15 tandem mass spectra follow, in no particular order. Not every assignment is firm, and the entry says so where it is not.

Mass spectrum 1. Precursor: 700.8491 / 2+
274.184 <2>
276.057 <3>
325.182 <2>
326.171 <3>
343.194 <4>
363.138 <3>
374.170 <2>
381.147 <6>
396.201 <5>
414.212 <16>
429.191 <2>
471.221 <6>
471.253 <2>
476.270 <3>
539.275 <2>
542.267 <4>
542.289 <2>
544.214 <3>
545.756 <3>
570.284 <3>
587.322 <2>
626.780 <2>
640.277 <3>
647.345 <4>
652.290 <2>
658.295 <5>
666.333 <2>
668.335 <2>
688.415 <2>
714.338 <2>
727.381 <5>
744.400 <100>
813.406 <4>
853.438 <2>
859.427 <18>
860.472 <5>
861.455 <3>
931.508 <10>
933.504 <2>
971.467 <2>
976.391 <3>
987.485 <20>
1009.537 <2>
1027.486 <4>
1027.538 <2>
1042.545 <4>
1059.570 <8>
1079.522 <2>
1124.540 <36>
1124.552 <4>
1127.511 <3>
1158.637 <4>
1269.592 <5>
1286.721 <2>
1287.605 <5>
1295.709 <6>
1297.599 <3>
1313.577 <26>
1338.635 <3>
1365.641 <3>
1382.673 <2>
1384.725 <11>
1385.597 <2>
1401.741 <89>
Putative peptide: LYHQDPPFEVR
Confidence: confident, 99%
Alternative assignments: n/a
PTMs: none | Formula: C65H93N17O18 | Theoretical neutral mass: 1399.6884 Da | Cleavages seen: 7 of 10 | Source protein: Pyruvate dehydrogenase E1 component subunit alpha, testis-specific form, mitochondrial (Pdha2, P35487) | Measured neutral mass: 1399.684 Da
Matched peaks: 274.184 y2, 647.345 y5, 744.400 y6, 859.427 y7, 987.485 y8, 1124.552 y9, 1287.605 y10, 414.212 b3, 542.267 b4, 1127.511 b9, 1269.592 y10-H2O, 396.201 b3-H2O, 374.170 internal PFE, 471.221 internal PPFE, 544.214 internal YHQD

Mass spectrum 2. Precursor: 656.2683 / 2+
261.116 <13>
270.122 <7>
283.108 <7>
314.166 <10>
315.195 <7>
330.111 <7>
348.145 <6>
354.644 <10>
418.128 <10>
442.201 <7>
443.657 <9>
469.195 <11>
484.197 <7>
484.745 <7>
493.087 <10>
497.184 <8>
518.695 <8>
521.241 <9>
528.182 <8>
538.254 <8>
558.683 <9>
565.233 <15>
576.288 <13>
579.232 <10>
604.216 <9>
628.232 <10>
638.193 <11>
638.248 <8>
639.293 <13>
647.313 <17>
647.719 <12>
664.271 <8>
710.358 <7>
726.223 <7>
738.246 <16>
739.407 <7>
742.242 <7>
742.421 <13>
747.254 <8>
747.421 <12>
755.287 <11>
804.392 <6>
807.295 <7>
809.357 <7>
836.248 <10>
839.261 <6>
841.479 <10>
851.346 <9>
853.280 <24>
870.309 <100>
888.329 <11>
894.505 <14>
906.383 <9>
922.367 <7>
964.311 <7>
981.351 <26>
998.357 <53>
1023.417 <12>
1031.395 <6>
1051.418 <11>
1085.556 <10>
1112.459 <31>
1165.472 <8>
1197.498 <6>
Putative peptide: EALQDVEDENQ, carrying a sodium ion in place of a proton (+21.982 Da) at an undetermined site
Confidence: fairly confident, 90%
Alternative assignments: n/a
Source protein: 14-3-3 protein epsilon (Ywhae, P62259) | Measured neutral mass: 1310.522 Da
Matched peaks: 261.116 y2, 870.309 y7, 998.357 y8, 314.166 b3, 579.232 b5, 922.367 b8, 1051.418 b9, 1165.472 b10, 853.280 y7-NH3, 981.351 y8-NH3, 1023.417 a9

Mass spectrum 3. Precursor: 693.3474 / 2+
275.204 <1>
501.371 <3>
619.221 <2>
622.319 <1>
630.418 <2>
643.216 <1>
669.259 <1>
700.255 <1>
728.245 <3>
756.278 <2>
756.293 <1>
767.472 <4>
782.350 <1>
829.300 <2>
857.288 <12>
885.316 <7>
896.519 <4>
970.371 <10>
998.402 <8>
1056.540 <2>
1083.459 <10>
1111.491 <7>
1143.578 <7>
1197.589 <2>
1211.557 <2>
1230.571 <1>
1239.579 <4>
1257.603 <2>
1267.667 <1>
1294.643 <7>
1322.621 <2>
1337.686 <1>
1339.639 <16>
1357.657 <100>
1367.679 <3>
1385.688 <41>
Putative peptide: M[+15.9949]LS[-18.0106]C[+57.0215]EHELLKK
Confidence: tentative, 45%
Alternative assignments: anything else (tentative, 55%)
Measured neutral mass: 1384.680 Da
Matched peaks: 275.204 y2, 501.371 y4, 630.418 y5, 767.472 y6, 896.519 y7, 1056.540 y8, 619.221 b5, 756.278 b6, 885.316 b7, 998.402 b8, 1111.491 b9, 1239.579 b10, 1385.688 p

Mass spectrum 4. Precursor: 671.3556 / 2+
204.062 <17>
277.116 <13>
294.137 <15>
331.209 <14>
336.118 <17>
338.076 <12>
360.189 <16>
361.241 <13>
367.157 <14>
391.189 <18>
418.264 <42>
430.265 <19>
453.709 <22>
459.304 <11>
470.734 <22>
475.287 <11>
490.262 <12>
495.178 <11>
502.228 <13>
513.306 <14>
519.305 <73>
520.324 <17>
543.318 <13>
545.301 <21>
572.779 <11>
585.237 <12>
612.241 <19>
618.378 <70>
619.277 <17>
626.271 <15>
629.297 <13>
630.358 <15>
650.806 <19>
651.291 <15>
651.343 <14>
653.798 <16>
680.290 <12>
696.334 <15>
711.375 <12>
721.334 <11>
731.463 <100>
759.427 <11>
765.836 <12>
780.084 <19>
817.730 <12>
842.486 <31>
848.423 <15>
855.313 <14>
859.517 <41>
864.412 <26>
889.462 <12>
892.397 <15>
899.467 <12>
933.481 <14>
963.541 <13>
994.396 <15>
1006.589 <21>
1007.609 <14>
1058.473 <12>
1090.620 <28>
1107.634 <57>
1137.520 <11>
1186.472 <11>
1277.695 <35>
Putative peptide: SM[+15.9949]TFQIVTGLTK
Confidence: confident, 99%
Alternative assignments: n/a
PTMs: oxidation on M2 | Formula: C59H100N14O19S | Theoretical neutral mass: 1340.7010 Da | Cleavages seen: 8 of 11 | Source protein: CUB and zona pellucida-like domain-containing protein 1 (Cuzd1, P70412) | Measured neutral mass: 1340.697 Da
Matched peaks: 361.241 y3, 418.264 y4, 519.305 y5, 618.378 y6, 731.463 y7, 859.517 y8, 430.265 y8(2+), 1006.589 y9, 1107.634 y10, 336.118 b3, 842.486 y8-NH3, 1090.620 y10-NH3, 490.262 internal TFQI

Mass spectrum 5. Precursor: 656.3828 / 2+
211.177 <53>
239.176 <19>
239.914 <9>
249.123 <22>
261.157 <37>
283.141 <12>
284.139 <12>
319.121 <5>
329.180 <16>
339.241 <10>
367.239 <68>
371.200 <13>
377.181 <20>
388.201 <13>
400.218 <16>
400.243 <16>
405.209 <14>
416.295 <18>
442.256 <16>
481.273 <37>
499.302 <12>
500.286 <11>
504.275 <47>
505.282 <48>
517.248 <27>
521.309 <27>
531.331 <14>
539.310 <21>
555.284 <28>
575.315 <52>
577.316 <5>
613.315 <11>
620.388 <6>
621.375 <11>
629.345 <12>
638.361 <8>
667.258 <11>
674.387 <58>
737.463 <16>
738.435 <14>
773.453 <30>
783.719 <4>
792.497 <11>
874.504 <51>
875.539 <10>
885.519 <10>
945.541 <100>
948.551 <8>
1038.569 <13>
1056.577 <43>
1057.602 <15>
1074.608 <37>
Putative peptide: [+26.0157]-VLQATVVAVGSGGK
Confidence: leaning, 70%
Alternative assignments: anything else (doubtful, 30%)
Measured neutral mass: 1310.751 Da
Matched peaks: 261.157 y3, 405.209 y5, 504.275 y6, 575.315 y7, 674.387 y8, 773.453 y9, 874.504 y10, 945.541 y11, 239.176 b2, 367.239 b3, 737.463 b7, 329.180 y8-NH3(2+), 1056.577 y12-NH3, 521.309 b5-H2O, 620.388 b6-H2O, 211.177 a2, 339.241 a3, 400.218 internal QATV

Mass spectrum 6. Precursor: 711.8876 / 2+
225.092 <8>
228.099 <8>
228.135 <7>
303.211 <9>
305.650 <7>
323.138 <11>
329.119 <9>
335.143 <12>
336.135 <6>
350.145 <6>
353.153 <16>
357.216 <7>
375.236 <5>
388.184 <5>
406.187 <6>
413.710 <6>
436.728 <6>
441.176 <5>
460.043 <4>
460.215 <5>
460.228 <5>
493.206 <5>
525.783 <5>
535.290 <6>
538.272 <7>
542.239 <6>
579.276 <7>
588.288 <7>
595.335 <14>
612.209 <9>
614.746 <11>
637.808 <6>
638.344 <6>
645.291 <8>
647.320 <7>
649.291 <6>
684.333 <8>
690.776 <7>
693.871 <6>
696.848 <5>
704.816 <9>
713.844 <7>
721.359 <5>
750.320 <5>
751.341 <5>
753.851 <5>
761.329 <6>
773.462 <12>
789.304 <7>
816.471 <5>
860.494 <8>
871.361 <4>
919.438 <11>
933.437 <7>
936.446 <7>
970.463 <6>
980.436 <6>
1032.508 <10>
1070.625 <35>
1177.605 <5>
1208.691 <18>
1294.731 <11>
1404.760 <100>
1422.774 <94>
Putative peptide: QSHPLSASQIQVK
Confidence: confident, 99%
Alternative assignments: n/a
PTMs: none | Formula: C61H103N19O20 | Theoretical neutral mass: 1421.7627 Da | Cleavages seen: 7 of 12 | Source protein: Spectrin alpha chain, non-erythrocytic 1 (Sptan1, P16546) | Measured neutral mass: 1421.761 Da
Matched peaks: 773.462 y7, 860.494 y8, 1070.625 y10, 1294.731 y12, 353.153 b3, 721.359 b7, 936.446 b9, 1177.605 b11, 357.216 y3-NH3, 595.335 y11-H2O(2+), 335.143 b3-H2O, 336.135 b3-NH3, 919.438 b9-NH3, 460.215 b9-NH3(2+), 1032.508 b10-NH3, 1422.774 p

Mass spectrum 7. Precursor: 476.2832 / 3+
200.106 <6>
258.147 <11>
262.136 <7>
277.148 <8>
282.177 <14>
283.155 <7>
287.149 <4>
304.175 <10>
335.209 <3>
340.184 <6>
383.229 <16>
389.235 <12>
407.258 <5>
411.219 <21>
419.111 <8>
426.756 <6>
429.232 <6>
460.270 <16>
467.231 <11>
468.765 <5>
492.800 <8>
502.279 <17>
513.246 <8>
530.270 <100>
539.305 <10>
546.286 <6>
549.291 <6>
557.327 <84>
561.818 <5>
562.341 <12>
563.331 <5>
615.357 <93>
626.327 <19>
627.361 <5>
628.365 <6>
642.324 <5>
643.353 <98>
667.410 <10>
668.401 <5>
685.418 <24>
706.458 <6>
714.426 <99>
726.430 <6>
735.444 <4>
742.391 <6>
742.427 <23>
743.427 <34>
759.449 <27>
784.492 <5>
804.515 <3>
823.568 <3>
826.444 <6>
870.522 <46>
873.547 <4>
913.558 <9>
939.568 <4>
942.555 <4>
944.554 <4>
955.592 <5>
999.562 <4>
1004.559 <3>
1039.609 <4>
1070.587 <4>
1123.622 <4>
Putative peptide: FRPELVKPALEK
Confidence: confident, 99%
Alternative assignments: n/a
PTMs: none | Formula: C67H111N17O17 | Theoretical neutral mass: 1425.8344 Da | Cleavages seen: 7 of 11 | Measured neutral mass: 1425.828 Da
Matched peaks: 389.235 y3, 460.270 y4, 557.327 y5, 685.418 y6, 784.492 y7, 562.341 y10(2+), 304.175 b2, 530.270 b4, 643.353 b5, 742.427 b6, 870.522 b7, 258.147 y2-H2O, 667.410 y6-H2O, 668.401 y6-NH3, 287.149 b2-NH3, 513.246 b4-NH3, 626.327 b5-NH3, 426.756 b7-H2O(2+), 502.279 a4, 615.357 a5, 714.426 a6, 340.184 internal PEL, 411.219 internal PALE

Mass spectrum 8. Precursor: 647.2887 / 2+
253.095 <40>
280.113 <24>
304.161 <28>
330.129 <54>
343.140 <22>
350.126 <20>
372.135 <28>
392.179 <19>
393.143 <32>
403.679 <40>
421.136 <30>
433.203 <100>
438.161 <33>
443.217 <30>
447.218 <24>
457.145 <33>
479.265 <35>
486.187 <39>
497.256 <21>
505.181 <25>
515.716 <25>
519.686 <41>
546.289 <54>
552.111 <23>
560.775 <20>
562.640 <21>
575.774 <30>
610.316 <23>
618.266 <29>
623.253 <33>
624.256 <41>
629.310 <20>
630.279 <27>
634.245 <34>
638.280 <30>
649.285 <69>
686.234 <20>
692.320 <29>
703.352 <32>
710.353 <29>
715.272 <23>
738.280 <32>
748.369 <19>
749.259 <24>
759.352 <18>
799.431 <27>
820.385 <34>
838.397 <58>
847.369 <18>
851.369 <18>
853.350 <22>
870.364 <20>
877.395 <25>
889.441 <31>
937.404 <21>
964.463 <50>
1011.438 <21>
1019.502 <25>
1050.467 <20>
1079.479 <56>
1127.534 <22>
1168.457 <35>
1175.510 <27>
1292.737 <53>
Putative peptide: DVDIIDHHDNT
Confidence: confident, 99%
Alternative assignments: n/a
PTMs: none | Formula: C53H80N16O22 | Theoretical neutral mass: 1292.5633 Da | Cleavages seen: 6 of 10 | Source protein: Filamin-A (Flna, Q8BTM8) | Measured neutral mass: 1292.563 Da
Matched peaks: 486.187 y4, 623.253 y5, 738.280 y6, 851.369 y7, 964.463 y8, 1079.479 y9, 330.129 b3, 443.217 b4, 638.280 p-H2O(2+)

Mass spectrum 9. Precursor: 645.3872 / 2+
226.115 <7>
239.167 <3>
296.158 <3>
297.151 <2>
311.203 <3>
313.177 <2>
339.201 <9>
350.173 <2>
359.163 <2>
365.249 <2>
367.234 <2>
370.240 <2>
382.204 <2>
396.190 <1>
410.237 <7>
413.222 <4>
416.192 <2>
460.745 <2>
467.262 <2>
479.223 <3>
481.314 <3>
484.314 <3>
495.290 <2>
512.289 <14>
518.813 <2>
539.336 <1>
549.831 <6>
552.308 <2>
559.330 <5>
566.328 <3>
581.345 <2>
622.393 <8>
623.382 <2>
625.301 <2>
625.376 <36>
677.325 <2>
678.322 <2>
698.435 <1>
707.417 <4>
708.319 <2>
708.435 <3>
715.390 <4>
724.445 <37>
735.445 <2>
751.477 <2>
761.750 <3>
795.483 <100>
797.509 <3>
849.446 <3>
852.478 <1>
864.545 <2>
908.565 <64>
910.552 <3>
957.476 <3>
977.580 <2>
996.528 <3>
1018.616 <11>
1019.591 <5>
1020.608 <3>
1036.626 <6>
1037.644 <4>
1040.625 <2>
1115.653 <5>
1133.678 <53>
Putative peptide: GVPQIAVLVTHR
Confidence: confident, 99%
Alternative assignments: n/a
PTMs: none | Formula: C58H100N18O15 | Theoretical neutral mass: 1288.7616 Da | Cleavages seen: 9 of 11 | Measured neutral mass: 1288.760 Da
Matched peaks: 413.222 y3, 512.289 y4, 625.376 y5, 724.445 y6, 795.483 y7, 908.565 y8, 1036.626 y9, 518.813 y9(2+), 1133.678 y10, 382.204 b4, 495.290 b5, 566.328 b6, 1115.653 b11, 707.417 y6-NH3, 1018.616 y9-H2O, 1019.591 y9-NH3, 339.201 internal PQI, 410.237 internal PQIA, 622.393 internal PQIAVL

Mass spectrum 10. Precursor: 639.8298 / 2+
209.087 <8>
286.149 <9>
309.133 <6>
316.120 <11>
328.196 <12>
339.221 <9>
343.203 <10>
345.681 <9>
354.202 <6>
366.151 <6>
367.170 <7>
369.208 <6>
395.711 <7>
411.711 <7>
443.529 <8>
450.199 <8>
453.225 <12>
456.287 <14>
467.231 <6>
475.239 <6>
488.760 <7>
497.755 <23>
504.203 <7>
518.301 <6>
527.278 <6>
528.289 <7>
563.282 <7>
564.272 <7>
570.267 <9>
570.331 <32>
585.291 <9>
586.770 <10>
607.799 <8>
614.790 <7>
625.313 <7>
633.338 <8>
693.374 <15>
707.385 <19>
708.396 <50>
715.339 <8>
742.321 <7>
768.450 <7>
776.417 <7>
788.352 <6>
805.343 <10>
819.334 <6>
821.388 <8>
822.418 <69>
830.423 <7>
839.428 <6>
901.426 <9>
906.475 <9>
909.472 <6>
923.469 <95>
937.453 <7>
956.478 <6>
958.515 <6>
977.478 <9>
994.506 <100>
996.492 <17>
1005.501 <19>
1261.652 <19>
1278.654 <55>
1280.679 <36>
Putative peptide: GNIATN[+0.9840]HNLPAR
Confidence: confident, 99%
Alternative assignments: n/a
PTMs: deamidation on N6 | Formula: C53H87N19O18 | Theoretical neutral mass: 1277.6476 Da | Cleavages seen: 7 of 11 | Source protein: Probable isocitrate dehydrogenase [NAD] gamma 2, mitochondrial (Q8BPC6) | Measured neutral mass: 1277.645 Da
Matched peaks: 343.203 y3, 456.287 y4, 570.331 y5, 707.385 y6, 354.202 y6(2+), 822.418 y7, 411.711 y7(2+), 923.469 y8, 994.506 y9, 497.755 y9(2+), 345.681 y6-NH3(2+), 453.225 y8-H2O(2+), 977.478 y9-NH3, 488.760 y9-H2O(2+), 805.343 b8-H2O, 1278.654 p

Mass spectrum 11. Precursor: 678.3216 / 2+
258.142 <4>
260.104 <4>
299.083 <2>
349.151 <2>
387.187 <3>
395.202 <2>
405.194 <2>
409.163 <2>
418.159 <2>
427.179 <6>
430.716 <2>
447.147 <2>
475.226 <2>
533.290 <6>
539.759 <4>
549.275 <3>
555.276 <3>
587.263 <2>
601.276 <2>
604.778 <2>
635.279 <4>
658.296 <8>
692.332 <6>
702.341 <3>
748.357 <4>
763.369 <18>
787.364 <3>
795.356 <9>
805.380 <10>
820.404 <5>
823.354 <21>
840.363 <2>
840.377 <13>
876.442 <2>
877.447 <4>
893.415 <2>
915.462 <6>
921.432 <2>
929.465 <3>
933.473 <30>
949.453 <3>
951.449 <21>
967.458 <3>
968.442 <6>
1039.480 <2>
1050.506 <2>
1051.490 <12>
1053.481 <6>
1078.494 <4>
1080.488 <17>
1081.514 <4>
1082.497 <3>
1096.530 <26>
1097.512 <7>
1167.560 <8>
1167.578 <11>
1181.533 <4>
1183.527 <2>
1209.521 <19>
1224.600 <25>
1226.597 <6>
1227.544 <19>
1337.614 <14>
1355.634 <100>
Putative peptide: unassigned
Measured neutral mass: 1354.629 Da

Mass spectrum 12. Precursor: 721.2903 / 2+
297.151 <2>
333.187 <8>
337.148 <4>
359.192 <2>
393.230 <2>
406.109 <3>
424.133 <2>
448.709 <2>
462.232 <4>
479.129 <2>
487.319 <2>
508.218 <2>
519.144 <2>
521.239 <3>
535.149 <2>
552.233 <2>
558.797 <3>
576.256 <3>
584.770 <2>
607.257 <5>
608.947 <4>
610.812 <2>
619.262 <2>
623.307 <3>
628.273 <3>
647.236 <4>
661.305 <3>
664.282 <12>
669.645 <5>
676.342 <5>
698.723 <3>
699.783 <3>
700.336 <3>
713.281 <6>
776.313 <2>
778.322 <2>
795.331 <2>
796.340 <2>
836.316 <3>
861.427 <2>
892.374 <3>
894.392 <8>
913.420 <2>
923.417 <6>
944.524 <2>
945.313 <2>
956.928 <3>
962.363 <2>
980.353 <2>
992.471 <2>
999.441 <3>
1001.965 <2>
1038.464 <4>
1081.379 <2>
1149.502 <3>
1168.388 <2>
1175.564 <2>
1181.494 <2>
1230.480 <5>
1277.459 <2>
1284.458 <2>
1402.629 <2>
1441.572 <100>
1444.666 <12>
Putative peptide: NC[+57.0215]EN[+0.9840]KDMSEWK
Confidence: tentative, 40%
Alternative assignments: N[+0.9840]C[+57.0215]ENKDMSEWK (doubtful, 10%); anything else (tentative, 50%)
Measured neutral mass: 1440.566 Da
Matched peaks, assuming the first: 333.187 y2, 462.232 y3, 795.331 y6, 923.417 y7, 1038.464 y8, 519.144 b4, 647.236 b5, 980.353 b8, 778.322 y6-NH3, 1149.502 y9-H2O, 1277.459 b10-H2O

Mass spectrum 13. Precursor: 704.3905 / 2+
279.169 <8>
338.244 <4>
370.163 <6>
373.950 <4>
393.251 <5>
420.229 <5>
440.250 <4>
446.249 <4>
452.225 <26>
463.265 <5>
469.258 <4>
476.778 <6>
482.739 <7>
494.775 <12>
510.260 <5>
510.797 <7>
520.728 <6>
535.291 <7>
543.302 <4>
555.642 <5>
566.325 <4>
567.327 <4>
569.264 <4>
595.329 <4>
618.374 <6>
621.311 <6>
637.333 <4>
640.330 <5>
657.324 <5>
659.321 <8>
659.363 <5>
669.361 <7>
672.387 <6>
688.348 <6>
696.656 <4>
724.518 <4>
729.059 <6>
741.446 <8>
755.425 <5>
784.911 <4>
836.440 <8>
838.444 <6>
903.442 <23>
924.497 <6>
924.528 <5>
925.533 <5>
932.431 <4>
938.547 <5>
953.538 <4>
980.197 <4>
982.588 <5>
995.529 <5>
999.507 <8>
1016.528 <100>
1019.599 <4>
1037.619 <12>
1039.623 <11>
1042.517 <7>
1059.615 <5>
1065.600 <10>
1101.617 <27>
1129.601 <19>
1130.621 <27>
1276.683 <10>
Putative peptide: M[+15.9949]QLNRPFLIFI
Confidence: confident, 98%
Alternative assignments: n/a
PTMs: oxidation on M1 | Formula: C67H106N16O15S | Theoretical neutral mass: 1406.7744 Da | Cleavages seen: 6 of 10 | Source protein: Alpha-1-antitrypsin 1-6 (Serpina1f, Q9DCQ7) | Measured neutral mass: 1406.766 Da
Matched peaks: 279.169 y2, 1019.599 y8, 659.321 b5, 903.442 b7, 452.225 b7(2+), 1016.528 b8, 1129.601 b9, 1276.683 b10, 595.329 b5-CH4SO, 999.507 b8-NH3, 1101.617 a9, 672.387 p-CH4SO(2+)

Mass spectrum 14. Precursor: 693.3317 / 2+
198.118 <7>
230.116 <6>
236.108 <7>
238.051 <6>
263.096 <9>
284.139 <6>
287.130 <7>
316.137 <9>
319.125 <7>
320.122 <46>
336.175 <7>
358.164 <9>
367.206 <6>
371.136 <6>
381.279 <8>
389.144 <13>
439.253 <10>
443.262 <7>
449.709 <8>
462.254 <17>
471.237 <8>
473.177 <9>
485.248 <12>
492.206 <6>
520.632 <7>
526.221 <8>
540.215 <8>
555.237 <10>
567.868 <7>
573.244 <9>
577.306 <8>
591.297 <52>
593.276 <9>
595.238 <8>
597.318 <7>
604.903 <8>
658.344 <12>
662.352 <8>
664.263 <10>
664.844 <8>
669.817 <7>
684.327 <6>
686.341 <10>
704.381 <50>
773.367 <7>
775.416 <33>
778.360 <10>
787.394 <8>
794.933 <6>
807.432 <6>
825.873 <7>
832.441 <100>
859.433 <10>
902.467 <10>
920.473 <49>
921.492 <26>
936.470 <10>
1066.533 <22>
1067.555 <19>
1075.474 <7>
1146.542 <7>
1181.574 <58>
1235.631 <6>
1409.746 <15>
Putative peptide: GFDFSGALEDISK
Confidence: confident, 98%
Alternative assignments: n/a
PTMs: none | Formula: C62H92N14O22 | Theoretical neutral mass: 1384.6511 Da | Cleavages seen: 7 of 12 | Source protein: Aspartate aminotransferase, mitochondrial (Got2, P05202) | Measured neutral mass: 1384.649 Da
Matched peaks: 462.254 y4, 591.297 y5, 704.381 y6, 775.416 y7, 832.441 y8, 1066.533 y10, 1181.574 y11, 320.122 b3, 664.263 b7-H2O, 684.327 p-H2O(2+)

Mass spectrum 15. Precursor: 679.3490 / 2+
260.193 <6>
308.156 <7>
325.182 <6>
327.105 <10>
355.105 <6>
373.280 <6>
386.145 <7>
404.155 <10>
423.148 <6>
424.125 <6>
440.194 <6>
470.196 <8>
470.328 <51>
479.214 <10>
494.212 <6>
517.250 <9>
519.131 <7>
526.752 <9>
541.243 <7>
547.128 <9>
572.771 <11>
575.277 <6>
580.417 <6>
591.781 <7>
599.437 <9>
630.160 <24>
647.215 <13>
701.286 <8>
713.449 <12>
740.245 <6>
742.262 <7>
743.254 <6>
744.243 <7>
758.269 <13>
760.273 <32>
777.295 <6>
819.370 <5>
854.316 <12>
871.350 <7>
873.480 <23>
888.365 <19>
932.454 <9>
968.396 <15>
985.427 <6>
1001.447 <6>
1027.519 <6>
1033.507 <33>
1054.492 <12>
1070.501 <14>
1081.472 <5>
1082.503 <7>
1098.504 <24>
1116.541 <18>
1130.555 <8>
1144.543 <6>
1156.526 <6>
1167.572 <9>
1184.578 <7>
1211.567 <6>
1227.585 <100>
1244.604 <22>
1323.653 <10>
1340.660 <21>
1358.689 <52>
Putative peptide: LQT[-18.0106]C[+57.0215]C[+57.0215]DKPLLK
Confidence: fairly confident, 90%
Alternative assignments: n/a
PTMs: dehydration on T3, carbamidomethylation on C4 and carbamidomethylation on C5 | Formula: C58H100N16O17S2 | Theoretical neutral mass: 1356.6894 Da | Cleavages seen: 10 of 10 | Source protein: Albumin (Alb, P07724) | Measured neutral mass: 1356.683 Da
Matched peaks: 260.193 y2, 373.280 y3, 470.328 y4, 713.449 y6, 873.480 y7, 1033.507 y8, 517.250 y8(2+), 1116.541 y9, 1244.604 y10, 325.182 b3, 760.273 b6, 888.365 b7, 985.427 b8, 1098.504 b9, 1211.567 b10, 1227.585 y10-NH3, 308.156 b3-NH3, 742.262 b6-H2O, 743.254 b6-NH3, 871.350 b7-NH3, 968.396 b8-NH3, 1081.472 b9-NH3, 541.243 b9-NH3(2+), 1070.501 a9, 404.155 internal C[+57.0215]DK, 519.131 internal T[-18.0106]C[+57.0215]C[+57.0215]D

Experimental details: Sample origin: Mus musculus. Peptides were produced with trypsin as the protease. Mass spectrometer: timsTOF Pro. Fragment m/z values are singly charged equivalents where a charge could be assigned, and as recorded otherwise.